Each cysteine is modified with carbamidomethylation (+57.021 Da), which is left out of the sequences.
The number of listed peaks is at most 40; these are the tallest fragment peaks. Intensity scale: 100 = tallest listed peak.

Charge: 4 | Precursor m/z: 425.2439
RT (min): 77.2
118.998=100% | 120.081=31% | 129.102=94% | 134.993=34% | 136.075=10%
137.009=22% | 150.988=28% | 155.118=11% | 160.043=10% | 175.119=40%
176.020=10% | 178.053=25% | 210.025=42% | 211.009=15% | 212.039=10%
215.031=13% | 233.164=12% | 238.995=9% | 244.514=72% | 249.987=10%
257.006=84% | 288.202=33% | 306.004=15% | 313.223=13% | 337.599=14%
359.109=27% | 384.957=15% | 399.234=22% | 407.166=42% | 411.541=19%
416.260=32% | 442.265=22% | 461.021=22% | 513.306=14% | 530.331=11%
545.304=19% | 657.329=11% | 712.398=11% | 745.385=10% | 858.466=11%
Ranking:
1. KIAEAQAKLAEEQLR [near certain, 99%]
Mods: none
Formula: C73H128N22O24
Mass error: -0.4 ppm
Bonds covered: 10 of 14
Precursor neutral mass: 1696.946 Da
Residues the ladder does not order: K1-A3, Q6-A7, A10-E11
Ions assigned:
ion	m/z
y1	175.119
y2	288.202
y3	416.260
b4	442.265
y3-17	399.234
y4	545.304
b5	513.306
b3	313.223
y7	858.466
b7	712.398
y6	745.385

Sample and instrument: Species in the dataset: Homo sapiens and Mus musculus. Enzyme used for proteolysis: trypsin. Instrument for these spectra: Q Exactive.